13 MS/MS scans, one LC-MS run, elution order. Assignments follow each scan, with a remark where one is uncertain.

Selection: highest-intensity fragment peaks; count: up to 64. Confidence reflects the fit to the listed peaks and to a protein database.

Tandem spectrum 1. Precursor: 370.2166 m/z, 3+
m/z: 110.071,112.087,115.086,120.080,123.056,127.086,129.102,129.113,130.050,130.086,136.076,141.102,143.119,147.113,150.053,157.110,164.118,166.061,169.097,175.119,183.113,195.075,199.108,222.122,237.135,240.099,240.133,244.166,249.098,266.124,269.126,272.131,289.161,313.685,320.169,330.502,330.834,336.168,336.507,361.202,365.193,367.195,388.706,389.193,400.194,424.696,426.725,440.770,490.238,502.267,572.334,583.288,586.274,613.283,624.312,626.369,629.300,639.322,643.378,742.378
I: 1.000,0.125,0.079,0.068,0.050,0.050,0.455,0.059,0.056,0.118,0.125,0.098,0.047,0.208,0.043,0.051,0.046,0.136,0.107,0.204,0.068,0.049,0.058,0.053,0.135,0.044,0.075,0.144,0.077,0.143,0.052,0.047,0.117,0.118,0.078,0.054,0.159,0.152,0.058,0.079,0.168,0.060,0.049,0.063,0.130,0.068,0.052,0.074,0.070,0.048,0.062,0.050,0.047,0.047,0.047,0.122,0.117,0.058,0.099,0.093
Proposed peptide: none found

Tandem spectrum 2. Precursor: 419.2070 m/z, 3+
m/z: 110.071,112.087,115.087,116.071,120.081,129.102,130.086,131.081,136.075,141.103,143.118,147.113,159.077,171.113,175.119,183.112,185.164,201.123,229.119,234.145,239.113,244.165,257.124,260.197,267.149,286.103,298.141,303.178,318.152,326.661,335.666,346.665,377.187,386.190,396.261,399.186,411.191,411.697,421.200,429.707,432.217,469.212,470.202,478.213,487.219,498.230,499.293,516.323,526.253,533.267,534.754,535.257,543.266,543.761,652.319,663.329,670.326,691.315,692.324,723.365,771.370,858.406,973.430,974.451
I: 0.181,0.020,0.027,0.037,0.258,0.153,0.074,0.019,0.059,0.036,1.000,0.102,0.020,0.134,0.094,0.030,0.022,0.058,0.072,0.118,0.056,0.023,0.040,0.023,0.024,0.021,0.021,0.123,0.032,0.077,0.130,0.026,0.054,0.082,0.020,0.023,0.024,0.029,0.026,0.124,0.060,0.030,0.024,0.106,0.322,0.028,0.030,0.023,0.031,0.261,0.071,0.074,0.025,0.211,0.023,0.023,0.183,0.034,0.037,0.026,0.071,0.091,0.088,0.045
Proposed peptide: unknown

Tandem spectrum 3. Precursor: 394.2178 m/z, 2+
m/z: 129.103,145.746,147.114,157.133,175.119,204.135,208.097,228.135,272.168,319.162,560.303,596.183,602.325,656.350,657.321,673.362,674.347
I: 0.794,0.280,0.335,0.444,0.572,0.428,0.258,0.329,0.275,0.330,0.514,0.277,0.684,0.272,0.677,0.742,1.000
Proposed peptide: LNLQDGK
Est. probability: 95%
Fragment matches: {"y1": 147.114, "y2": 204.135, "y3": 319.162, "y5": 560.303, "y6": 674.347, "b2": 228.135, "y1-H2O": 129.103, "y6-NH3": 657.321}

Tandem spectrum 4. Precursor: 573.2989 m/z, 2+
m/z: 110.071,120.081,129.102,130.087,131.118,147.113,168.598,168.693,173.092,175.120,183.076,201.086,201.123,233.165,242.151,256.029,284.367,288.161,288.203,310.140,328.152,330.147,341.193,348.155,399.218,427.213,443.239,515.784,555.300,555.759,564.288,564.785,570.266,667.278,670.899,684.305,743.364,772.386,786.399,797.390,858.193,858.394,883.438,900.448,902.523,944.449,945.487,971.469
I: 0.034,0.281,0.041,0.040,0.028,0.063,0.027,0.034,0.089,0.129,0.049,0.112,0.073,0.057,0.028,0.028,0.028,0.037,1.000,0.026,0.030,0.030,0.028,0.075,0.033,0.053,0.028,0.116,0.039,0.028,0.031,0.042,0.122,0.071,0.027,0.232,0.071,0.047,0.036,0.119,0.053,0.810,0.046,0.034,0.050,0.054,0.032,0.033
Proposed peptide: not identified
Seems to contain ions of: EAFLNGGDGHK/2 at m/z 572.77, with y1 147.113, b2 201.086, y3 341.193, b3 348.155, y6 570.266, y7 684.305, y8 797.390

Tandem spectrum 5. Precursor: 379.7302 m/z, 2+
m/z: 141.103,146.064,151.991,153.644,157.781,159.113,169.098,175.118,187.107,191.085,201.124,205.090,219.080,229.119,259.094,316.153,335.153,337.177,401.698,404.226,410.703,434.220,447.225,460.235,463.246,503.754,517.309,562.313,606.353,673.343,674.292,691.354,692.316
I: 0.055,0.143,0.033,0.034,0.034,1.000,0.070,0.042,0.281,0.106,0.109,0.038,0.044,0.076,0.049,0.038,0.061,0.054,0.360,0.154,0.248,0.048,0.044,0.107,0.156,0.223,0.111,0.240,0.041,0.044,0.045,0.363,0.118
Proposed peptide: unassigned

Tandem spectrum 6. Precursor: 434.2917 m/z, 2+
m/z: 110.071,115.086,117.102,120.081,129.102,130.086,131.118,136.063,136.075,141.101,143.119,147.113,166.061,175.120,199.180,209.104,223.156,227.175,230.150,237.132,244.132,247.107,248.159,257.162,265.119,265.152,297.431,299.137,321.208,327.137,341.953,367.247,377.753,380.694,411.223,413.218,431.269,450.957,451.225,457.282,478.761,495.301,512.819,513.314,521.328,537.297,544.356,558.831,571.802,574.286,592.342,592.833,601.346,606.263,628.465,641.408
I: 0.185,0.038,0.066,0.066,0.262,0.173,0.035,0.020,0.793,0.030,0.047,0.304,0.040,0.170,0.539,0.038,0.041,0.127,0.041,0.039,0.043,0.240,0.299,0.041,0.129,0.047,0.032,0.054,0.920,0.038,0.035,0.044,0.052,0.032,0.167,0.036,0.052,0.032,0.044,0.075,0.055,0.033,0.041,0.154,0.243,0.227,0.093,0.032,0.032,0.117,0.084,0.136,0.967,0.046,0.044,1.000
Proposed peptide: no confident match

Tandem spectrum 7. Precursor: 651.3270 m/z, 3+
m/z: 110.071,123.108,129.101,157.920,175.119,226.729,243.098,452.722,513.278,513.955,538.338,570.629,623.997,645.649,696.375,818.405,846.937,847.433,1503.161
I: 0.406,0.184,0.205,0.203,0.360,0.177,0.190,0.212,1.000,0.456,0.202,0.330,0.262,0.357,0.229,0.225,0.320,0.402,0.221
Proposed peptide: unidentified

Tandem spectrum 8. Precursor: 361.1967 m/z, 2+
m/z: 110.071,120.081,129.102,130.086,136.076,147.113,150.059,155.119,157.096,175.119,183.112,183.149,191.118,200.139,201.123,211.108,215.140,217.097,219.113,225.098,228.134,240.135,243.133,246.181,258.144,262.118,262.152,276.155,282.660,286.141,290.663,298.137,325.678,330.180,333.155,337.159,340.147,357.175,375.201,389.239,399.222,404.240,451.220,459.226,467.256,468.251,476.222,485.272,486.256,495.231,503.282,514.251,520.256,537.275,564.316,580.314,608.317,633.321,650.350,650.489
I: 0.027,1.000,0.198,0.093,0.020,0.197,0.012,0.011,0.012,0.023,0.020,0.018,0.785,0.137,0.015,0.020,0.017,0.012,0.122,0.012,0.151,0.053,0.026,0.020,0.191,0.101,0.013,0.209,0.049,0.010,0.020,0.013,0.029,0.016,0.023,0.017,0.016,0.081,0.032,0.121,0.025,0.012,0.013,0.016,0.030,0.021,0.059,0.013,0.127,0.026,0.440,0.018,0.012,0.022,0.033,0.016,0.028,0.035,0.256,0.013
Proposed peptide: not identified

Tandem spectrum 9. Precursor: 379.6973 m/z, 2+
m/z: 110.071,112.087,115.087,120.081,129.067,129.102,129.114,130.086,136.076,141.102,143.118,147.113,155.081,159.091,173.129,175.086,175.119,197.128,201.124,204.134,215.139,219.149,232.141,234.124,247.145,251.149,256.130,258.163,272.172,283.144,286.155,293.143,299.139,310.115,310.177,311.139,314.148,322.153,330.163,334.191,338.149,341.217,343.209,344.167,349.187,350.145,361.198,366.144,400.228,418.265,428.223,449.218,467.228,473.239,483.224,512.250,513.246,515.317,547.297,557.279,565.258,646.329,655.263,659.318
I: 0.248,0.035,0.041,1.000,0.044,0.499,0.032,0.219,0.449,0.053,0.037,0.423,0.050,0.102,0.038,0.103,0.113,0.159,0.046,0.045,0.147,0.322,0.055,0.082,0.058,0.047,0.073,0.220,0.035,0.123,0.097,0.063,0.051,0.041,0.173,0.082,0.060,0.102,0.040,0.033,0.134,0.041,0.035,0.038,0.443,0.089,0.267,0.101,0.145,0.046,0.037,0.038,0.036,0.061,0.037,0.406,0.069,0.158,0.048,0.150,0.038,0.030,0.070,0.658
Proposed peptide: none found

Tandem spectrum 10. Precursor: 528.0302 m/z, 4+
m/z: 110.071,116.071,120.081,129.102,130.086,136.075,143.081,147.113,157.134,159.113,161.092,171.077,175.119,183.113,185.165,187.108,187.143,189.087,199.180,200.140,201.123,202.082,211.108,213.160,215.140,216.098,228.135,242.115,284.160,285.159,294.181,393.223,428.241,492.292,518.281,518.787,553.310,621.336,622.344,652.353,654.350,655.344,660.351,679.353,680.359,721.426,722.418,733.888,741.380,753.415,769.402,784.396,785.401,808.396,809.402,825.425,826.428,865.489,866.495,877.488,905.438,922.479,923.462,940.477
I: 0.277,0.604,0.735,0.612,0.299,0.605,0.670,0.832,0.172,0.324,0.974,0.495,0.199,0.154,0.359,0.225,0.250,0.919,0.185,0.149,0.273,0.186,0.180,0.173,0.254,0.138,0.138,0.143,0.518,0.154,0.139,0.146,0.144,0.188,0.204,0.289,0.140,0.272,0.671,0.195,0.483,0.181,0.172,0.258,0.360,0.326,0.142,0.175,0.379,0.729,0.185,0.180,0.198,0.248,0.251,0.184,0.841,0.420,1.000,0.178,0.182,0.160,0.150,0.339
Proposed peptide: none found

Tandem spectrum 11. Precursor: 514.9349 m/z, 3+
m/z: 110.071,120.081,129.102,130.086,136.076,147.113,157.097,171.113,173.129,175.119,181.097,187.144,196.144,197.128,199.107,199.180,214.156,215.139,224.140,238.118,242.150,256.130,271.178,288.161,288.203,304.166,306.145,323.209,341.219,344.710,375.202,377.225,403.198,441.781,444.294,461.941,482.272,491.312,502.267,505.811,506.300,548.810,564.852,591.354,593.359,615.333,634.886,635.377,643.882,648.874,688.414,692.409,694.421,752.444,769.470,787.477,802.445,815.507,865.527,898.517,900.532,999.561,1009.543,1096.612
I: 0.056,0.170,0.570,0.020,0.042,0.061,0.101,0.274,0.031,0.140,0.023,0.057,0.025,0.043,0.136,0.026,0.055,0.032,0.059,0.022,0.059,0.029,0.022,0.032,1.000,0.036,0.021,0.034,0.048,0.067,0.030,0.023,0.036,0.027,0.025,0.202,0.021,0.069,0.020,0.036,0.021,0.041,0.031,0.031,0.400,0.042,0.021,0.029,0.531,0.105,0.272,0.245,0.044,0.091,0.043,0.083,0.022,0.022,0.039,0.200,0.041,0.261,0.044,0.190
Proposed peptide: not identified

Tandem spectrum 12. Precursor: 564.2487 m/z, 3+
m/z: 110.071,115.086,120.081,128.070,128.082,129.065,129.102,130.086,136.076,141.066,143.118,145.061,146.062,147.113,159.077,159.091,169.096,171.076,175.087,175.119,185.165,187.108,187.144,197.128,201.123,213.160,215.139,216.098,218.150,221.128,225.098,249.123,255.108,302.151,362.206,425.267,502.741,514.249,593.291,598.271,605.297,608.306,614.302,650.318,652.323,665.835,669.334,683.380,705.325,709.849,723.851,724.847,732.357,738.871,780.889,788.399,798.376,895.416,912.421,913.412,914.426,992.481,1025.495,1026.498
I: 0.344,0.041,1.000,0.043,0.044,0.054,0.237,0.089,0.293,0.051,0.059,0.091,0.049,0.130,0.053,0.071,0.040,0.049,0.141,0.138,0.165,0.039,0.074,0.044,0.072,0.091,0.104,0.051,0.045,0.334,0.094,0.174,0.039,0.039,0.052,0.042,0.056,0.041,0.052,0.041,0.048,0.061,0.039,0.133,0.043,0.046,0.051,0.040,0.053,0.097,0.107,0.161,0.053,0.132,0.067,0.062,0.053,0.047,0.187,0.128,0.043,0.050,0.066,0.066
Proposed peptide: unassigned

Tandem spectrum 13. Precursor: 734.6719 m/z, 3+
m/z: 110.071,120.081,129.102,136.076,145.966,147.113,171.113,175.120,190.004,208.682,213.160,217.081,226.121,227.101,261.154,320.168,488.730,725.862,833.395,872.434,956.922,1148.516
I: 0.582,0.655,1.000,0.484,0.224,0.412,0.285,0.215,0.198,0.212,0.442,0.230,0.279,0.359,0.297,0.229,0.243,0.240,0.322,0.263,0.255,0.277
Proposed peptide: no reliable match

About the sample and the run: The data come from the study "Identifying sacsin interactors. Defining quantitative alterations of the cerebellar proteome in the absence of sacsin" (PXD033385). The study's record names Homo sapiens and Mus musculus. Experimental condition: strain: C57BL/6; material: cerebellum; genotype: Sacs knockout; extract: whole tissue lysate (8 M urea); method: Orbitrap Exploris 480. The proteins were cleaved with trypsin. Spectra were acquired by HCD fragmentation.